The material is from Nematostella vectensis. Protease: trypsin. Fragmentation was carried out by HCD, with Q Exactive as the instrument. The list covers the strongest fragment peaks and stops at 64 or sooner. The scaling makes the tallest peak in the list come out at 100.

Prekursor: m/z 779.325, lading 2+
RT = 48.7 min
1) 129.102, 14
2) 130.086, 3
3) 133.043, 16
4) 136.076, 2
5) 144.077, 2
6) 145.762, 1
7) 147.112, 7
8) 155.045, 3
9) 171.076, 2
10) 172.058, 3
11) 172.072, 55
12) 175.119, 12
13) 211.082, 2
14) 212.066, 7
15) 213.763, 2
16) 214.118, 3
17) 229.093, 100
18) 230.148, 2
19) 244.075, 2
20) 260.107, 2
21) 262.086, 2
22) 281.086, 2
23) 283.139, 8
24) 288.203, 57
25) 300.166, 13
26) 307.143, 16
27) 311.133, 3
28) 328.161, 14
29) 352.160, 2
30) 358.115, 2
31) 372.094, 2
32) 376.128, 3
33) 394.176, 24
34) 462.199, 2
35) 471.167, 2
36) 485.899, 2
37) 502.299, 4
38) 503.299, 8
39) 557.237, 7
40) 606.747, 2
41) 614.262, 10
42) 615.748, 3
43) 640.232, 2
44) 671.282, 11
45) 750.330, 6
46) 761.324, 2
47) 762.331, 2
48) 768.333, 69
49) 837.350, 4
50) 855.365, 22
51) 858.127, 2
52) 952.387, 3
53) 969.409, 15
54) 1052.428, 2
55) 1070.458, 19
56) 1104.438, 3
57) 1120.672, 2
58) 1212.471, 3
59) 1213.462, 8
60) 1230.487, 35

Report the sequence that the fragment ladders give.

For the precursor at m/z 779.325 in charge state 2+, the neutral mass is 1556.635 Da.

y series (read from the C-terminus; start 19.018, water plus a proton):
y1 147.112: +128.094 = K
y2 307.143: +160.031 = C(+57.02)
y3 394.176: +87.033 = S
y4 557.237: +163.061 = Y
y5 614.262: +57.025 = G
y6 671.282: +57.020 = G
y7 768.333: +97.051 = P
y8 855.365: +87.032 = S
y9 969.409: +114.044 = N
y10 1070.458: +101.049 = T
y11 1230.487: +160.029 = C(+57.02)
Beyond the last y ion, up to the whole peptide (MH+): 327.16 = residues not identified by this step

Beginning at a proton (1.007), read the b ions from the N-terminus:
b2 172.072: +171.065 = a gap that may be G + N (this step gives no order)
b3 229.093: +57.021 = G
b4 328.161: +99.068 = V

From these steps alone: <171.065>GVC[Carbamidomethyl]TNSPGGYSC[Carbamidomethyl]K.

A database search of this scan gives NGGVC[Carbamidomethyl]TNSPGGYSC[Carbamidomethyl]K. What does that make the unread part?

171.065 = NG (calculated 171.064)
Total: 1556.635 Da calculated, 1556.635 Da from the precursor.

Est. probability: 99%
Matched peaks: 129.102 [y1-H2O]; 130.086 [y1-NH3]; 133.043 [immonium C(cam)]; 136.076 [immonium Y]; 144.077 [a2]; 147.112 [y1]; 155.045 [b2-NH3]; 172.072 [b2]; 211.082 [b3-H2O]; 212.066 [b3-NH3]; 214.118 [int. GGV]; 229.093 [b3]; 244.075 [int. C[Carbamidomethyl]T-H2O]; 260.107 [int. VC[Carbamidomethyl]]; 262.086 [int. C[Carbamidomethyl]T]; 300.166 [a4]; 307.143 [y2]; 311.133 [b4-NH3]; 328.161 [b4]; 358.115 [int. C[Carbamidomethyl]TN-H2O]; 376.128 [int. C[Carbamidomethyl]TN]; 394.176 [y3]; 462.199 [int. PGGYS]; 471.167 [b5-NH3]; 557.237 [y4]; 606.747 [y11-H2O 2+]; 614.262 [y5]; 615.748 [y11 2+]; 671.282 [y6]; 750.330 [y7-H2O]; 768.333 [y7]; 837.350 [y8-H2O]; 855.365 [y8]; 952.387 [y9-NH3]; 969.409 [y9]; 1070.458 [y10]; 1212.471 [y11-H2O]; 1213.462 [y11-NH3]; 1230.487 [y11]